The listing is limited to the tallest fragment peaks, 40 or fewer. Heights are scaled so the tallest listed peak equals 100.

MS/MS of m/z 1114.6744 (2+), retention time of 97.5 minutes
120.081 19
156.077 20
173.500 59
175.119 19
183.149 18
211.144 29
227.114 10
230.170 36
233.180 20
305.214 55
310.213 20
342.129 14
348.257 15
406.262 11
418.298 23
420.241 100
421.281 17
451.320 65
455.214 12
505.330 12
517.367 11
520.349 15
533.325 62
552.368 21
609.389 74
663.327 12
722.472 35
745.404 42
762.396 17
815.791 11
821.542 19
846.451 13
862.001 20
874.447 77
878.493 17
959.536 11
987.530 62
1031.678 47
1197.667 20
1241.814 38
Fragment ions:
420.241 → b1
874.447 → b5
609.389 → y3
451.320 → y1
533.325 → b2
987.530 → b6
305.214 → tag ion
1031.678 → y7
745.404 → b4
1241.814 → y9
722.472 → y4
211.144 → int. LP
552.368 → y2
310.213 → int. PLV
1197.667 → b8
821.542 → y5
183.149 → int. LP-CO
421.281 → int. IPLP
520.349 → int. PLPLV
342.129 → int. PDE
846.451 → a5
455.214 → int. LPDE
505.330 → a2
959.536 → a6
Assignment: (tmtpro)-DLPDEIPLPLVIGTK(tmtpro) [confident]
PTMs: a TMTpro tag on the N-terminus and a TMTpro tag on K15
Calculated mass: 2227.3325 Da
Precursor mass error: +0.8 ppm
Share of listed intensity explained: 73%
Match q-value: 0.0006
Protein match: Lin-9 DREAM MuvB core complex component (Lin9, M0R885)
Taxon: Rattus norvegicus
Measured neutral mass: 2227.334 Da
Residues whose order the peaks leave open: P3-D4, P7-L8, P9-L10

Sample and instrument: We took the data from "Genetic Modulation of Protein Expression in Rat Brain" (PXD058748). Organism: Rattus norvegicus. Recorded for this sample: material: whole brain. Proteins were subjected to digestion with trypsin. Note that the data were acquired on Orbitrap Fusion with HCD fragmentation.